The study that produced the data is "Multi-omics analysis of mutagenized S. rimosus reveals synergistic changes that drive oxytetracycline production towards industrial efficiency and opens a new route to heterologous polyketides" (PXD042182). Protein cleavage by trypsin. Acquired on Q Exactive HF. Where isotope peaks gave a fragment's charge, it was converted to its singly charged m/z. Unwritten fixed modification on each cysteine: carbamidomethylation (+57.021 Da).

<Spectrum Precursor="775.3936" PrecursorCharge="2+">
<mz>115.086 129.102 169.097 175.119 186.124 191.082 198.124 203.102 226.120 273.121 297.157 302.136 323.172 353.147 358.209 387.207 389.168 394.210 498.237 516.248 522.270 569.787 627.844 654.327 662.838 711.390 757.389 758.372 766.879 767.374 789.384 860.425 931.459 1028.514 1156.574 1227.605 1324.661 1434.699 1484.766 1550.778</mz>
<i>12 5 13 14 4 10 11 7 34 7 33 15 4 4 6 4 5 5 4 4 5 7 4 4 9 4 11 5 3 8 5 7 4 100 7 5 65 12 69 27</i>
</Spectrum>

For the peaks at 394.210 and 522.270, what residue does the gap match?
Peak-to-peak difference 128.060; matches glutamine (Q), residue mass 128.059.

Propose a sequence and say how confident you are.
PQPAQPAAAGTAAGADR
Reliability: probable

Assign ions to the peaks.
internal PA = 169.10, y1 = 175.12, a2 = 198.12, b2 = 226.12, y2-NH3 = 273.12, internal QPA = 297.16, b3 = 323.17, b4 = 394.21, b5 = 522.27, y13-H2O++ = 569.79, y15-NH3++ = 654.33, y15++ = 662.84, precursor-NH3++ = 766.88, y9 = 789.38, y10 = 860.43, y11 = 931.46, y12 = 1028.51, y13 = 1156.57, y14 = 1227.61, y15 = 1324.66, y16-H2O = 1434.70

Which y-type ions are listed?
y1, y9, y10, y11, y12, y13, y14 and y15.

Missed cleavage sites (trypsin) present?
No missed sites.